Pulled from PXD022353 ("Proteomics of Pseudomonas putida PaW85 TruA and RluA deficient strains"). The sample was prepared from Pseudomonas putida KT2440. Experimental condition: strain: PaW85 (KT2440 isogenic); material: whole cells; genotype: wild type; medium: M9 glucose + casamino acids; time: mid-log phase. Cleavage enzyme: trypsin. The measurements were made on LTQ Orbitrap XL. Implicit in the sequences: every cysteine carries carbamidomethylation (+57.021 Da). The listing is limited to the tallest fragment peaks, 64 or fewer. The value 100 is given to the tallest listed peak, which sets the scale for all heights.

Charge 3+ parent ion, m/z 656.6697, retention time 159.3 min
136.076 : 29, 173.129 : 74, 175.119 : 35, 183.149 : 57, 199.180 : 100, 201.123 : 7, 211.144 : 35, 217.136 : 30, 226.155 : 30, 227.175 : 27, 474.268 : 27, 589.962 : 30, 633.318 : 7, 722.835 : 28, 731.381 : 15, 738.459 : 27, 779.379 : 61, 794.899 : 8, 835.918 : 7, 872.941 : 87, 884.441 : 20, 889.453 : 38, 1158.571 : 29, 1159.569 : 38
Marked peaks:
mz,ion
173.129,a2
175.119,y1
201.123,b2
474.268,y4
589.962,y15^3
722.835,y12^2
779.379,y13^2
835.918,y14^2
884.441,y15^2
Best candidate: SIPLLFFSHHEADTPTR [90%]
Chemical formula: C90H134N24O26
Precursor mass error: -1.4 ppm
Explained intensity: 34%
Bond coverage: 6 of 16
Protein: diguanylate cyclase (PP_0563, Q88QD1)
Residues: 109-125
Species: Pseudomonas putida
Observed mass: 1966.987 Da
Residues the ladder does not order: S1-I2, F6-D13, T14-T16